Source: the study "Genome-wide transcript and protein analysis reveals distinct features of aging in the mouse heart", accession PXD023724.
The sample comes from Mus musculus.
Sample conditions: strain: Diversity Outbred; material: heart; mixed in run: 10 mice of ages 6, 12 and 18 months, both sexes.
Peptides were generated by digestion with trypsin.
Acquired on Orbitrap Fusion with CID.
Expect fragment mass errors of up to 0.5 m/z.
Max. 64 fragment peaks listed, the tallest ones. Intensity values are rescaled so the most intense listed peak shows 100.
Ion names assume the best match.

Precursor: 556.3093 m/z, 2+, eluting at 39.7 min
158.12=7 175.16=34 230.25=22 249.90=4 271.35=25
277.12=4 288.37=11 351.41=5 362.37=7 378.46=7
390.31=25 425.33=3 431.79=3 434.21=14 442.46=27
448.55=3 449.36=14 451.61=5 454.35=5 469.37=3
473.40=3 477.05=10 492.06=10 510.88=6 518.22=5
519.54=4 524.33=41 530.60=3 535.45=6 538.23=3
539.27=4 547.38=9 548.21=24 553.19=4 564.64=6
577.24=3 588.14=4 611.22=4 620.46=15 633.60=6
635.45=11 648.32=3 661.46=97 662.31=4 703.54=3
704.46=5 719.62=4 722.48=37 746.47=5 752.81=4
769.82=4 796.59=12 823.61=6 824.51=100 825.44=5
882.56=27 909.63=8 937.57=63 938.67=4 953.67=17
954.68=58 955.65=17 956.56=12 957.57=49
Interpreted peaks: 175.16 = y1, 288.37 = y2, 635.45 = y5, 722.48 = y6, 390.31 = b1, 661.46 = b4, 824.51 = b5, 937.57 = b6, 158.12 = y1-17, 434.21 = y3-17, 704.46 = y6-18, 449.36 = a2, 662.31 = b4 isotope, 825.44 = b5 isotope, 938.67 = b6 isotope
What it could be:
#1 [+229.1629]-C[+57.0215]SALYLR: 0.99
Modified residues: a TMT 6/10/11-plex tag on the N-terminus and carbamidomethylation on C1 | Formula: C46[13C]4H83N12[15N]O13S | Calculated mass: 1110.6059 Da | Precursor mass error: -1.6 ppm | Backbone bonds with an ion: 5 of 6 | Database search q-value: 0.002 | Neutral mass: 1110.604 Da | Residues whose order the peaks leave open: A3-L4